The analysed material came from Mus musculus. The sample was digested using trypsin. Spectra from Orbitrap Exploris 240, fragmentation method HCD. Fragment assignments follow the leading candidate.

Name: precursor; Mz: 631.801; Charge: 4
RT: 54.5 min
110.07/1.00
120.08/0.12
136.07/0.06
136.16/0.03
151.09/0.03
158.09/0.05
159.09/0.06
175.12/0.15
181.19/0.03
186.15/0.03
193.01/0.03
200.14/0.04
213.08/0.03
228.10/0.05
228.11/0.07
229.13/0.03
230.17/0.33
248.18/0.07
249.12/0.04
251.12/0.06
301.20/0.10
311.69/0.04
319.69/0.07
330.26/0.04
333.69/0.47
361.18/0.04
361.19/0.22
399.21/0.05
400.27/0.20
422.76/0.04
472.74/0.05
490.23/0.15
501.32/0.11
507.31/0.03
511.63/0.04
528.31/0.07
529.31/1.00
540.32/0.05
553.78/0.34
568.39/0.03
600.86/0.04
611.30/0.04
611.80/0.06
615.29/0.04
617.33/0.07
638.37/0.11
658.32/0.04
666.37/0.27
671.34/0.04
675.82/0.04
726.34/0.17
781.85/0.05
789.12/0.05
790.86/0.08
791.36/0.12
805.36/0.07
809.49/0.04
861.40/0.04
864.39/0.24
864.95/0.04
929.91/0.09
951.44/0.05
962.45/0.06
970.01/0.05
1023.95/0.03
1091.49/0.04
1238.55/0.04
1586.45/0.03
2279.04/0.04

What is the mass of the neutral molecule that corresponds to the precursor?
That works out to 2523.175 Da: (m/z − 1.00728) × 4.

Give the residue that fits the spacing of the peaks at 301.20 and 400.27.
Gap: 99.07 | Match: valine (V) | Residue mass: 99.07

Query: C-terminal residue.
R (arginine).

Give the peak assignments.
y1: 175.12
y2: 361.19
y3: 490.23
y7^2: 553.78
y8^2: 611.30
y9^2: 675.82
y10^2: 726.34
y11^2: 790.86
y12^2: 864.39
y13^2: 929.91
b1: 301.20
b2: 400.27
b3: 529.31
b4: 666.37
b4^2: 333.69
b5^2: 399.21
b6^2: 472.74
y1-NH3: 158.09
a3: 501.32
a4: 638.37
int(DGSK[TMT6plex]): 617.33
H immonium: 110.07
F immonium: 120.08
W immonium: 159.09
cleaved tag: 230.17
y11^2 13C: 791.36

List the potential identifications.
  [TMT6plex]-AVEHMFETEDGSK[TMT6plex]DEWR | 99%

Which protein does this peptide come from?
Spindlin-1 (Spin1, Q61142), residues 136 to 152.

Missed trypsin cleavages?
1 altogether: after K13.

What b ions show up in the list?
b1, b2, b3, b4, b5 and b6.

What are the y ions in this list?
y1, y2, y3, y7, y8, y9, y10, y11, y12 and y13.